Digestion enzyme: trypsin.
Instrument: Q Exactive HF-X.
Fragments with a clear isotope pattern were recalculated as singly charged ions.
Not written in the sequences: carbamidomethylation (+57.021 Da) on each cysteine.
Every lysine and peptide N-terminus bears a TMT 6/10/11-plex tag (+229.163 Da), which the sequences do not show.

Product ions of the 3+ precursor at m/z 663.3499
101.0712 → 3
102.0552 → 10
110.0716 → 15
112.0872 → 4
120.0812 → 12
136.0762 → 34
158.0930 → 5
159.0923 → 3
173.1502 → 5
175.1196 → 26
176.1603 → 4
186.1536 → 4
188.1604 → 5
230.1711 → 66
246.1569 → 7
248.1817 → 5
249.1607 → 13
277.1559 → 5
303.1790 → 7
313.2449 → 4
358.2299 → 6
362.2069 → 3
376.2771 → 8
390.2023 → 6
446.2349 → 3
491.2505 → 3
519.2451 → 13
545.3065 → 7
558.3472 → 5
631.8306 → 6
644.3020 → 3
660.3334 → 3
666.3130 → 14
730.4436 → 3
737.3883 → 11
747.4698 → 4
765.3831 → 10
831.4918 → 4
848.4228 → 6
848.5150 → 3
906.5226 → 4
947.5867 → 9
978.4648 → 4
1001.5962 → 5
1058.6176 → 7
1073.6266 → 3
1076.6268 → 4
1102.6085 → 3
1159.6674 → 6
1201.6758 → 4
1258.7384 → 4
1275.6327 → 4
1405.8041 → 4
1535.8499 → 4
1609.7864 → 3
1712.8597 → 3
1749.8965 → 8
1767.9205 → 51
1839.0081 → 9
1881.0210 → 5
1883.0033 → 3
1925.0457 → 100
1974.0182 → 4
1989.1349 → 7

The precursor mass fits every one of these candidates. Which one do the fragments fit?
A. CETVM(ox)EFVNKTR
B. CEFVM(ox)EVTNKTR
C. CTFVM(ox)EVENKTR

B, which is CEFVM(ox)EVTNKTR.

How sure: 99%
Peak labels: 175.12 [y1], 747.47 [y4], 848.52 [y5], 947.59 [y6], 1076.63 [y7], 390.20 [b1], 519.25 [b2], 666.31 [b3], 765.38 [b4], 158.09 [y1-NH3], 730.44 [y4-NH3], 831.49 [y5-NH3], 1058.62 [y7-H2O], 1159.67 [y8-CH4SO], 1258.74 [y9-CH4SO], 1405.80 [y10-CH4SO], 848.42 [b10-NH3^2+], 362.21 [a1], 491.25 [a2], 737.39 [a4], 102.06 [immonium E], 112.09 [immonium R-NH3], 120.08 [immonium F], 230.17 [whole tag]